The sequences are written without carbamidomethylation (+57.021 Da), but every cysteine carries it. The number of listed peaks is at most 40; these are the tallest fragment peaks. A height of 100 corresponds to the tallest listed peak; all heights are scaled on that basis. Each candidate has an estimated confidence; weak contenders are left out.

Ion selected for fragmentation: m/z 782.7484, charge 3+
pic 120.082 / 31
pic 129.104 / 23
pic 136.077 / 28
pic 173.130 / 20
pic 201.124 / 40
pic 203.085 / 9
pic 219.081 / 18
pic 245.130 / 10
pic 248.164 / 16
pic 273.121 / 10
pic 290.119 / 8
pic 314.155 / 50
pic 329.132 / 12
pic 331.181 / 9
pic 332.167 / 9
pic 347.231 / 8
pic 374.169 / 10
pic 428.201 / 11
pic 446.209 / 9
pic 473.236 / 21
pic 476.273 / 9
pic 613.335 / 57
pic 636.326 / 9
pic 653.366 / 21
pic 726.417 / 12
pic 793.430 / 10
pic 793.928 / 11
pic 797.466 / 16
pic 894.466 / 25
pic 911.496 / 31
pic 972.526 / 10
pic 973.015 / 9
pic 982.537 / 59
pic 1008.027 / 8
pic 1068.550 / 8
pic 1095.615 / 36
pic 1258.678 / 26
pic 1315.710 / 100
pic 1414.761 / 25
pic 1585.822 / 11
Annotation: y2+ 248.164; y3+ 347.231; y4+ 476.273; y5+ 613.335; y6+ 726.417; y7+ 797.466; y8+ 911.496; y9+ 982.537; y10+ 1095.615; y11+ 1258.678; y12+ 1315.710; y13+ 1414.761; y15+ 1585.822; y15++ 793.430; y17++ 894.466; y19++ 972.526; y20++ 1008.027; b2+ 201.124; b3+ 332.167; y1-H2O+ 129.104; b3-H2O+ 314.155; a2+ 173.130; int MA 203.085; int SM 219.081; int TGN 273.121; int SMA 290.119; int TTGN 374.169; immonium Y 136.077; y15++ isotope 793.928
Sequences that fit:
1. ISMAGVTTGNVGYLANAIHEVTK: 99%
Elemental formula: C102H168N28O33S
Error: +7.9 ppm
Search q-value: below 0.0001
Precursor neutral mass: 2345.223 Da
Order taken from the database: I1-S2, G5-V6, G9-N10, T22-K23

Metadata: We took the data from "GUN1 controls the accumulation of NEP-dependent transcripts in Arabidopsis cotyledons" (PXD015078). Sample source (organism): Arabidopsis thaliana. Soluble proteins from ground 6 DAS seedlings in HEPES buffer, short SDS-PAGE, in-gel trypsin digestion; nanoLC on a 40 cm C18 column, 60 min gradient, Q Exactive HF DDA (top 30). Experimental condition: strain: Col-0; genotype: wild type; material: seedlings (cotyledons); treatment: lincomycin; time: 6 days after sowing; extract: soluble protein fraction. Protein digestion was performed with trypsin.